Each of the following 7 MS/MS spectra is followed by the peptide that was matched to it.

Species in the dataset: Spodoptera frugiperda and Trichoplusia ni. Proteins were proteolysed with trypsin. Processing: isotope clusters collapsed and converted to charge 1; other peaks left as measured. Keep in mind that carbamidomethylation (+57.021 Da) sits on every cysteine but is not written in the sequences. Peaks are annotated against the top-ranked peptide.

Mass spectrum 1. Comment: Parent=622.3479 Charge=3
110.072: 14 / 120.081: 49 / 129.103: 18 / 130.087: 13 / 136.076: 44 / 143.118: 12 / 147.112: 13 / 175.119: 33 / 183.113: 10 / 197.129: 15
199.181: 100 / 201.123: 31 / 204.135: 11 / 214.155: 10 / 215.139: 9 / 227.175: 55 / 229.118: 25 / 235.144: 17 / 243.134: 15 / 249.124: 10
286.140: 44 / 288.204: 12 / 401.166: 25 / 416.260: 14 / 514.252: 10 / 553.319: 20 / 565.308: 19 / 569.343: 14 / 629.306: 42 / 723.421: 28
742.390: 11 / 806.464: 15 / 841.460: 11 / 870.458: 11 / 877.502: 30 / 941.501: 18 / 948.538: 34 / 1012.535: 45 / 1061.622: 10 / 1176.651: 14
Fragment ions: y1 at 175.12; y2 at 288.20; y3 at 416.26; y4 at 553.32; y6 at 723.42; y7 at 870.46; y8 at 941.50; y9 at 1012.54; b2 at 227.18; y7-CH4SO at 806.46; y8-CH4SO at 877.50; y9-CH4SO at 948.54; y10-CH4SO at 1061.62; y11-CH4SO at 1176.65; a2 at 199.18; IDG internal at 286.14; DGLD internal at 401.17; immonium H at 110.07
Leading candidate: ILIDGLDIAAM(ox)GLHQLR - 99%
Mods: oxidation on M11
Precursor error: -1.2 ppm
Measured neutral mass: 1864.022 Da

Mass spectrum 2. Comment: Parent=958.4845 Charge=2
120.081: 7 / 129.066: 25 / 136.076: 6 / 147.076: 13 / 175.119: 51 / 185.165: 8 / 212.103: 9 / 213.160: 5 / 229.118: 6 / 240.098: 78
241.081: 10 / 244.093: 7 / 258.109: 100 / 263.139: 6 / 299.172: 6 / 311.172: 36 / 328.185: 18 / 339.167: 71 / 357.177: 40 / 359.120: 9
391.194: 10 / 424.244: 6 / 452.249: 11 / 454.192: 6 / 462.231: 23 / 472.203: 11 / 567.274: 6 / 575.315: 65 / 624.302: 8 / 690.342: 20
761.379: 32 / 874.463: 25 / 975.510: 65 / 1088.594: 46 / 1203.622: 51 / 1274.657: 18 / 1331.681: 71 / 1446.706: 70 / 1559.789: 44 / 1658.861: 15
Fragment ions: y1 at 175.12; y3 at 391.19; y4 at 462.23; y5 at 575.32; y6 at 690.34; y7 at 761.38; y8 at 874.46; y9 at 975.51; y10 at 1088.59; y11 at 1203.62; y12 at 1274.66; y13 at 1331.68; y14 at 1446.71; y15 at 1559.79; y16 at 1658.86; b2 at 258.11; b3 at 357.18; b2-H2O at 240.10; b2-NH3 at 241.08; b3-H2O at 339.17; b4-H2O at 452.25; b5-H2O at 567.27; b6-H2O at 624.30; GA internal at 129.07; VL-CO internal at 185.17; VL internal at 213.16; LD internal at 229.12; DGA internal at 244.09; VLD internal at 328.19; DGAD internal at 359.12
Leading candidate: EQVLDGADITLADIATDR - 99%
Mods: none
Precursor error: +0.5 ppm
Measured neutral mass: 1914.954 Da

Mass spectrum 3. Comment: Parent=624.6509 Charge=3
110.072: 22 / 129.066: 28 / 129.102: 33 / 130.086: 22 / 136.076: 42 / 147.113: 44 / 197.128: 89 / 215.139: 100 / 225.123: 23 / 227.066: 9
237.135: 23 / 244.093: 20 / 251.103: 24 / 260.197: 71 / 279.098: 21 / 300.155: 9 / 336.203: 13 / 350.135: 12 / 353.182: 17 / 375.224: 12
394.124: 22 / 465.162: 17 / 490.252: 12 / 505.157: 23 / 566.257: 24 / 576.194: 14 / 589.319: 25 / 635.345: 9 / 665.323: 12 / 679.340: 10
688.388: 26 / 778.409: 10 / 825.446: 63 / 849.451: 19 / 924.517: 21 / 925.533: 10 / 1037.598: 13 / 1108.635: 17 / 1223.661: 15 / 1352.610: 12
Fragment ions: y1 at 147.11; y2 at 260.20; y3 at 375.22; y4 at 490.25; y5 at 589.32; y6 at 688.39; y7 at 825.45; y8 at 924.52; y9 at 1037.60; y10 at 1108.64; y11 at 1223.66; y1-H2O at 129.10; y1-NH3 at 130.09; b2-H2O at 225.12; b3-H2O at 353.18; a2 at 215.14; VH internal at 237.14; QD internal at 244.09; DY-CO internal at 251.10; DY internal at 279.10; DAI internal at 300.16; VHV internal at 336.20; YDA internal at 350.14; DYD internal at 394.12; DYDA internal at 465.16; immonium H at 110.07; immonium Y at 136.08
Leading candidate: EIQDYDAIVHVVDDLK - 99%
Mods: none
Precursor error: -0.2 ppm
Measured neutral mass: 1870.931 Da

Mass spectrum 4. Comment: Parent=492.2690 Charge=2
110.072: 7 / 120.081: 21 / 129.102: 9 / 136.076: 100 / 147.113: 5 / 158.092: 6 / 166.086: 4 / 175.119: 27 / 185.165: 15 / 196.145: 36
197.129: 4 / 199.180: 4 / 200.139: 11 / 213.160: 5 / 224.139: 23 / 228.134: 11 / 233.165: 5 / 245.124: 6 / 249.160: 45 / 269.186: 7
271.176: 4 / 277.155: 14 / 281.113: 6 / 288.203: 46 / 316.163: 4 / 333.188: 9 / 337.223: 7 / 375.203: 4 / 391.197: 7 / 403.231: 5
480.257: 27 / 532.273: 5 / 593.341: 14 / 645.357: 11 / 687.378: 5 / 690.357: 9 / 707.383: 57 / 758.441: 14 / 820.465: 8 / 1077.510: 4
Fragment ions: y1 at 175.12; y3 at 333.19; y4 at 480.26; y5 at 593.34; y6 at 707.38; y7 at 820.47; b2 at 277.16; b3 at 391.20; y1-NH3 at 158.09; y2-NH3 at 245.12; y3-NH3 at 316.16; y6-NH3 at 690.36; a2 at 249.16; LN-CO internal at 200.14; LN internal at 228.13; NIF internal at 375.20; immonium F at 120.08; immonium Y at 136.08
Leading candidate: YLNIFASR - 99%
Mods: none
Precursor error: -0.2 ppm
Protein match: Protein lin-52 homolog (LOC118267999, A0A2H1WDD0)
Measured neutral mass: 982.523 Da

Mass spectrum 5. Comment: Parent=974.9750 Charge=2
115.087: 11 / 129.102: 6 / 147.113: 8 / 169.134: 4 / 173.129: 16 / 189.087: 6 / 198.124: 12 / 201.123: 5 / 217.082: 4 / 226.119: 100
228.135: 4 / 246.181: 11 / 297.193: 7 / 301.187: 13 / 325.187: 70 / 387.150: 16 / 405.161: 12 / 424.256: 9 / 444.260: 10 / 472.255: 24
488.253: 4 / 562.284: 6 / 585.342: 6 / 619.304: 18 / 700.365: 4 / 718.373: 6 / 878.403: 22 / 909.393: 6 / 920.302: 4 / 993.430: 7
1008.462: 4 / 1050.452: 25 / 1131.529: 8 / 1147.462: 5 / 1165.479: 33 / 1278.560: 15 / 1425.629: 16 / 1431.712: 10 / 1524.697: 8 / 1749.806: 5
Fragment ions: y1 at 147.11; y3 at 301.19; y9 at 909.39; y10 at 1008.46; y15 at 1431.71; b2 at 189.09; b4 at 405.16; y1-H2O at 129.10; b4-H2O at 387.15
Leading candidate: STDTIPVGAVVGGYSEDPGK - 90%
Mods: none
Precursor error: -3.6 ppm
Measured neutral mass: 1947.935 Da

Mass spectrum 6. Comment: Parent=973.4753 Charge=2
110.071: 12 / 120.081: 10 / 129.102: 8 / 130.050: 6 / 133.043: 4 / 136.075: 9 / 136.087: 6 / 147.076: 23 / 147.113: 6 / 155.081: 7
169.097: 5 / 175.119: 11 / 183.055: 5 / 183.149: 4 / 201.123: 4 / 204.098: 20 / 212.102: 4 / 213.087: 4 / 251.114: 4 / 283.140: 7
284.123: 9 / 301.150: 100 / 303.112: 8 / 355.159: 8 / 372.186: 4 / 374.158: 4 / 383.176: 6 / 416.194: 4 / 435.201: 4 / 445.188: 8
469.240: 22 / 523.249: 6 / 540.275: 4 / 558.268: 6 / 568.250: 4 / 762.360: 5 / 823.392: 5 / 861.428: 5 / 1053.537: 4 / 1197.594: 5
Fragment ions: y1 at 147.08; y2 at 204.10; y3 at 301.15; y4 at 372.19; y5 at 469.24; y6 at 540.28; y9 at 823.39; b3 at 303.11; b5 at 445.19; b6 at 558.27; b8 at 762.36; b9 at 861.43; y1-NH3 at 130.05; y3-H2O at 283.14; y3-NH3 at 284.12; y4-NH3 at 355.16; y6-NH3 at 523.25; PG internal at 155.08; AP internal at 169.10; PD internal at 213.09; CAAL internal at 416.19; immonium F at 120.08; immonium C(cam) at 133.04; immonium Y at 136.08
Leading candidate: AACAALFGVVYPDAAPAPGQ - 99%
Mods: only the fixed ones
Precursor error: -2.2 ppm
Protein match: Uncharacterized protein LOC118268895 isoform X1 (LOC118268895, A0A9R0E7H7)
Measured neutral mass: 1944.936 Da

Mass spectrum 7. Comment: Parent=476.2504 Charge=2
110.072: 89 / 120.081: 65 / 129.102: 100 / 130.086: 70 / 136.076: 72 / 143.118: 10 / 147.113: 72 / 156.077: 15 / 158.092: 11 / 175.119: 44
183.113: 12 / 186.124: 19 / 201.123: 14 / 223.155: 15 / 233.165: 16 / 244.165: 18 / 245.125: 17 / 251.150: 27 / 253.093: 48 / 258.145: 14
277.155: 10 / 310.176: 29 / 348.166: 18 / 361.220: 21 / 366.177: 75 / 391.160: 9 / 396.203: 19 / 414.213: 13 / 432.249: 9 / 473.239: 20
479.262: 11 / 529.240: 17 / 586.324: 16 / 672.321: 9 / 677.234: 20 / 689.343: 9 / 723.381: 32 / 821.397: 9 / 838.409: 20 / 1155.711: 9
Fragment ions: y1 at 147.11; y2 at 310.18; y3 at 473.24; y4 at 586.32; y5 at 723.38; y6 at 838.41; b3 at 366.18; b4 at 479.26; y1-H2O at 129.10; y1-NH3 at 130.09; b3-H2O at 348.17; a2 at 201.12; HL-CO internal at 223.16; HL internal at 251.15; DH internal at 253.09; LY internal at 277.16; HLY internal at 414.21; DHLY internal at 529.24; immonium H at 110.07; immonium Y at 136.08
Leading candidate: IDHLYYK - 99%
Mods: none
Precursor error: +0.1 ppm
Measured neutral mass: 950.486 Da